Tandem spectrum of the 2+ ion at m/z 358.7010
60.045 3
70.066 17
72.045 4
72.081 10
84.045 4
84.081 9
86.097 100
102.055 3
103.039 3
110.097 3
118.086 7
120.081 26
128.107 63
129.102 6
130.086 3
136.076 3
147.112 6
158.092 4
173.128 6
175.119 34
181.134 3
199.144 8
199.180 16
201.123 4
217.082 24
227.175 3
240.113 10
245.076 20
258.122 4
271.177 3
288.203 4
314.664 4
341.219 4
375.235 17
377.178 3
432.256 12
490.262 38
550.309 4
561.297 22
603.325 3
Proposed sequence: AQAALDK
ID confidence: 0.40
Other candidates: anything else (confidence 0.60)
Neutral mass: 715.387 Da
Fragment assignments:
147.112: y1
129.102: y1-H2O
130.086: y1-NH3
314.664: y6-NH3^2
84.045: imm(Q-NH3)
84.081: imm(K-NH3)
86.097: imm(L/I)

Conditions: Origin (species): Mus musculus. Sample conditions: material: whole brain lysate immunoprecipitate; treatment: anti-Gαo IP, GTPγS; dose: 100 µM nucleotide; extract: gel plug in-gel tryptic digest. The digest was prepared with trypsin. Analysis was carried out on Q Exactive Plus.